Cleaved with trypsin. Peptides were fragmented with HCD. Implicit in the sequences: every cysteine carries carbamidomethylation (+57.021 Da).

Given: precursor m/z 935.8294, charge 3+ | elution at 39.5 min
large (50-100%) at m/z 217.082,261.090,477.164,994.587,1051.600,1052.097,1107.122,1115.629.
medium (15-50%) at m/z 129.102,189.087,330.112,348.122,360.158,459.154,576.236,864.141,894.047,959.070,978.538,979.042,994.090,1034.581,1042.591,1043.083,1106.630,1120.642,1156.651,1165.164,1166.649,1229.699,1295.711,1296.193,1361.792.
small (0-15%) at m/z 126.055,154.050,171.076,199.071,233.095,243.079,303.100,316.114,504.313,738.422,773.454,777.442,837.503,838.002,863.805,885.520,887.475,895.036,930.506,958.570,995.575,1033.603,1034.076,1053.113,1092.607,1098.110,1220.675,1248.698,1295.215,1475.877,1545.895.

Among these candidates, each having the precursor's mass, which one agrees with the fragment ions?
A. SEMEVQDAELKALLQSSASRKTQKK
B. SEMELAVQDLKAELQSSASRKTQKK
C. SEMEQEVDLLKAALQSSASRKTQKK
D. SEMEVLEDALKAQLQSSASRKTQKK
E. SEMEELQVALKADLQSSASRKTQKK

Answer: A

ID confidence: confident
Peaks accounted for: 217.082 -> b2; 1052.097 -> y19^2 13C; 261.090 -> internal-EM; 994.587 -> y18^2 13C; 1107.122 -> y20-NH3^2; 1051.600 -> y19^2; 1115.629 -> y20^2; 477.164 -> b4; 1165.164 -> y21^2; 994.090 -> y18^2; 189.087 -> a2; 1043.083 -> y19-NH3^2; 864.141 -> y23^3 13C; 348.122 -> b3; 1106.630 -> y20-H2O^2; 1295.711 -> y23^2 13C; 360.158 -> internal-MEV; 1156.651 -> y21-NH3^2; 1042.591 -> y19-H2O^2; 894.047 -> y16^2; 959.070 -> y17^2 13C; 129.102 -> y1-H2O; 1229.699 -> y22^2; 1120.642 -> y10; 459.154 -> b4-H2O; 576.236 -> b5; 1361.792 -> y12; 330.112 -> b3-H2O; 1033.603 -> y9; 863.805 -> y23^3; 1248.698 -> y11; 838.002 -> y15^2 13C; 1295.215 -> y23^2; 958.570 -> y17^2; 1545.895 -> y14; 233.095 -> internal-EM-CO; 773.454 -> y14^2; 837.503 -> y15^2; 243.079 -> internal-EM-H2O; 199.071 -> b2-H2O; 316.114 -> internal-DAE; 1220.675 -> y22-H2O^2; 504.313 -> y4